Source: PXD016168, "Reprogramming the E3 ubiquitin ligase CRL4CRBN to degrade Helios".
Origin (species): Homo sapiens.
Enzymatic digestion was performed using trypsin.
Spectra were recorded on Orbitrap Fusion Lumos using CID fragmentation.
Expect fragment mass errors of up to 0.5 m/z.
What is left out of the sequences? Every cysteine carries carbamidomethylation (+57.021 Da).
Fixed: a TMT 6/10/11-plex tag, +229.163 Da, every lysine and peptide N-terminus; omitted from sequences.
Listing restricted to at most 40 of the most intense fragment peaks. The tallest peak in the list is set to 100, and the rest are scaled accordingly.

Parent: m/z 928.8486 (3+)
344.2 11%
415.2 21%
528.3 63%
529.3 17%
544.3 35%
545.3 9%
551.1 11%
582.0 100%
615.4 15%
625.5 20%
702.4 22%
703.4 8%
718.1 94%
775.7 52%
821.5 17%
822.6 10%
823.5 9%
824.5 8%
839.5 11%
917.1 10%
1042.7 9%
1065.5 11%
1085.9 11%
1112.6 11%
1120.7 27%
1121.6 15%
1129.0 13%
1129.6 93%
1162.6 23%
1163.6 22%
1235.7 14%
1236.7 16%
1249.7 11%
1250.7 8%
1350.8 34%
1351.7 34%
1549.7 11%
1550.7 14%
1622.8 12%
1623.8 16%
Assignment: NALPPVLTTVN[Deamidated]GQSPPEHSAPAK
Conf.: 0.95
Not ruled out: none found
Molecular formula: C118[13C]8H204N30[15N]2O38
Calculated monoisotopic mass: 2783.5223 Da
Share of listed intensity explained: 75%
Bond coverage: 13 of 22
From protein: La-related protein 1 (LARP1, Q6PKG0)
Location: 130-152
Precursor neutral mass: 2783.524 Da
Order taken from the database: P4-V6, L7-V10, G12-Q13, P16-E17, P21-K23
Assigned peaks: {"b1": 344.2, "b2": 415.2, "b3": 528.3, "b3 M+1": 529.3, "y3": 544.3, "y3 M+1": 545.3, "y9²⁺": 582.0, "y4": 615.4, "y10²⁺ or b4": 625.5, "y5": 702.4, "y5 M+1": 703.4, "y12²⁺": 718.1, "y13²⁺": 775.7, "b6": 821.5, "b6 M+1": 822.6, "y6": 839.5, "y16-H2O²⁺": 917.1, "y8": 1065.5, "b19²⁺": 1085.9, "y20²⁺": 1129.0, "y9": 1162.6, "b10": 1235.7, "y10": 1249.7, "y10 M+1": 1250.7, "b11": 1350.8, "b11 M+1": 1351.7, "y13": 1549.7, "y13 M+1": 1550.7, "b14": 1622.8}